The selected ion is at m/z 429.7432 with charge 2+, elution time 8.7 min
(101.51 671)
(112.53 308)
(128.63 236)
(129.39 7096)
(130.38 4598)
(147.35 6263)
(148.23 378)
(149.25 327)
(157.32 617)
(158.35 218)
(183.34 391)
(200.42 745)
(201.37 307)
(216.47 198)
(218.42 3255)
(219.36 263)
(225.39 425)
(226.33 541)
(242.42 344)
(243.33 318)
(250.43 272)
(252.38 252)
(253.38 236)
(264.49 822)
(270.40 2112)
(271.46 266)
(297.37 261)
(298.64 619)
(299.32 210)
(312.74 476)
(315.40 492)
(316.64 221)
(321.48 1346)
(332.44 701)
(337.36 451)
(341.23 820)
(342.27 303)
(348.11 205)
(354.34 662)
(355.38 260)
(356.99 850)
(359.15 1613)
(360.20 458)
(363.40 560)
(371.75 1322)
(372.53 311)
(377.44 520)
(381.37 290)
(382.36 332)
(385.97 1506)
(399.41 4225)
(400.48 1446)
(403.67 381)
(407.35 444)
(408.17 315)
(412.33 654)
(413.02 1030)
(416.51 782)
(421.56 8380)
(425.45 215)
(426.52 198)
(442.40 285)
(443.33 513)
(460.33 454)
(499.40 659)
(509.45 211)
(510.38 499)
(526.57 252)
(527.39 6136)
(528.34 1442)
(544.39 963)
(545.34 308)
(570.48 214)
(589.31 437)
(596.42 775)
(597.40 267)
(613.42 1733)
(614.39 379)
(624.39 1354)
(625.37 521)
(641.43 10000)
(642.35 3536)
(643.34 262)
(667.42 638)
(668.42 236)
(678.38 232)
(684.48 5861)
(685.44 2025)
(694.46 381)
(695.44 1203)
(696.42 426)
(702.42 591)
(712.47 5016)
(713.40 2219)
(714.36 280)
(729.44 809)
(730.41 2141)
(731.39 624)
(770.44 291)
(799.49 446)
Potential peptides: {"RLEQNAK": "very high"}
Molecular formula: C35H63N13O12
Calculated monoisotopic mass: 857.4719 Da
Mass error: -0.1 ppm
Matched intensity: 52%
Bond coverage: 5 of 6
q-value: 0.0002
Source protein: cellulase (Ccel_1060, B8I9G0)
Position in protein: 52-58
Taxon: Ruminiclostridium cellulolyticum
Stretches of unproven order: R1-L2
Peak annotations: 129.39 -> a1 or y1-H2O | 147.35 -> y1 | 218.42 -> y2 | 242.42 -> a2 | 252.38 -> b2-H2O | 264.49 -> b4++ | 270.40 -> b2 | 321.48 -> b5++ | 332.44 -> y3 | 356.99 -> b6++ | 381.37 -> b3-H2O | 382.36 -> b3-NH3 | 399.41 -> b3 | 400.48 -> b3 iso1 | 460.33 -> y4 | 509.45 -> b4-H2O | 510.38 -> b4-NH3 | 527.39 -> b4 | 528.34 -> b4 iso1 | 624.39 -> b5-NH3 | 625.37 -> b5-NH3 iso1 | 641.43 -> b5 | 642.35 -> b5 iso1 | 695.44 -> b6-NH3 | 696.42 -> b6-NH3 iso1 | 712.47 -> b6 | 713.40 -> b6 iso1

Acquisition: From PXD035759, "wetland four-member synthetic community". Sample details: organism: Ruminiclostridium cellulolyticum + Desulfovibrio vulgaris + Methanospirillum hungatei + Methanosaeta concilii; strain: H10 + Hildenborough + JF-1 + GP6; material: cells (quad-culture cell pellet); medium: modified VM medium with 10 g/L cellulose. Protein cleavage by trypsin. Instrument and fragmentation method: LTQ Orbitrap Elite, HCD. Low-resolution MS/MS; allow 0.5 m/z on fragment masses.